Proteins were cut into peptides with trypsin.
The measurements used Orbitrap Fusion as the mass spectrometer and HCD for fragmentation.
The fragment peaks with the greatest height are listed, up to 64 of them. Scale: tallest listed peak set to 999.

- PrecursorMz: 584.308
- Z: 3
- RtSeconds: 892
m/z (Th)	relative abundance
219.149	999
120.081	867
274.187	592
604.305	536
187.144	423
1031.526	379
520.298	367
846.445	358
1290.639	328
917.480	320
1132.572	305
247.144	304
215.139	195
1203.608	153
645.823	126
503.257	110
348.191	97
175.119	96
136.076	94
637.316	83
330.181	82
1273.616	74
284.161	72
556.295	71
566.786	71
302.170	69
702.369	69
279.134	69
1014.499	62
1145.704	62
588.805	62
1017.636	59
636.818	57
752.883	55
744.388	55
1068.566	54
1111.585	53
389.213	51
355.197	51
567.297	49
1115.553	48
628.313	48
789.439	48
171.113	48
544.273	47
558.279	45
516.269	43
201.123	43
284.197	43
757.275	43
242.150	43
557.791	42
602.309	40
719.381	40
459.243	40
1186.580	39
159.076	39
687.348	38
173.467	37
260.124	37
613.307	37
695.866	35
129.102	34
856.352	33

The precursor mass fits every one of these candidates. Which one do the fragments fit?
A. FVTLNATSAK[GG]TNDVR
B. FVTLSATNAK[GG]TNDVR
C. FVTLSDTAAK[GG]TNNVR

Candidate B, FVTLSATNAK[GG]TNDVR. The matched b and y ions number 15 for A, 20 for B and 11 for C.

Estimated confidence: 0.99
Ion assignments:
120.08  imm(F)
159.08  SA internal
175.12  y1
187.14  TL-CO internal
201.12  VT internal
215.14  TL internal
219.15  a2
247.14  b2
260.12  SAT internal
274.19  y2
284.16  TLS-H2O internal
302.17  TLS internal
330.18  b3-H2O
348.19  b3
389.21  y3
459.24  y7++
503.26  y4
516.27  y8++
558.28  y9-NH3++
566.79  y9++
602.31  y10++
604.31  y5
636.82  y11-H2O++
637.32  y11-NH3++
645.82  y11++
702.37  y12++
752.88  y13++
846.45  y6
917.48  y7
1014.50  y8-NH3
1031.53  y8
1115.55  y9-NH3
1132.57  y9
1186.58  y10-NH3
1203.61  y10
1273.62  y11-NH3
1290.64  y11